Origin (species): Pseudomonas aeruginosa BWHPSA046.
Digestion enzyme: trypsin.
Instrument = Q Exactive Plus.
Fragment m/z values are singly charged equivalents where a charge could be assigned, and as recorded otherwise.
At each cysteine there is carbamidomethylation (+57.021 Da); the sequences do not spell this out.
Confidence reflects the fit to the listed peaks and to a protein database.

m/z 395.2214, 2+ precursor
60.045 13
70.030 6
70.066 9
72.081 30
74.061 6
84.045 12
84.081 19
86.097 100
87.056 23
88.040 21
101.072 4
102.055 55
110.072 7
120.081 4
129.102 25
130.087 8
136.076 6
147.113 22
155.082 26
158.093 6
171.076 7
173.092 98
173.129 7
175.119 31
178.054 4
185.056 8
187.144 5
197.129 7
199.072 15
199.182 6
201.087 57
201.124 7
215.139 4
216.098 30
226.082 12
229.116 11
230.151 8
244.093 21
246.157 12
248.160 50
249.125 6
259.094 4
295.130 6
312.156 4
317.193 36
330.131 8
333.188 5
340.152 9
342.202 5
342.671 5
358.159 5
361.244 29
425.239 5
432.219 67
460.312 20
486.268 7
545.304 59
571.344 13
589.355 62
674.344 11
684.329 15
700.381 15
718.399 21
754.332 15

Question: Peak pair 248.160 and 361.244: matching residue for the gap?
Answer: The two peaks differ by 113.084; this matches leucine or isoleucine (L/I), residue mass 113.084.

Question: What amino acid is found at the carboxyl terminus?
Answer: It is lysine (K).

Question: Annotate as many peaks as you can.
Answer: 72.081 immonium V, 74.061 immonium T, 84.045 immonium E-18, 84.081 immonium K-17, 86.097 immonium L/I, 102.055 immonium E, 129.102 y1-18, 130.087 y1-17, 147.113 y1, 173.092 a2, 187.144 internal-LT-28, 197.129 internal-LT-18, 201.087 b2, 201.124 internal-EV-28, 215.139 internal-LT, 229.116 internal-EV, 230.151 y2-18, 248.160 y2, 259.094 internal-EE, 330.131 b3, 340.152 internal-EEV-18, 342.202 internal-EVL, 358.159 internal-EEV, 361.244 y3, 460.312 y4, 571.344 y5-18, 589.355 y5, 700.381 y6-18, 718.399 y6

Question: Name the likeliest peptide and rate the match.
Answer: AEEVLTK
Match confidence: very high

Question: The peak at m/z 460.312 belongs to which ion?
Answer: The m/z 460.312 peak is y4, meaning the last 4 residues (VLTK), charge 1+.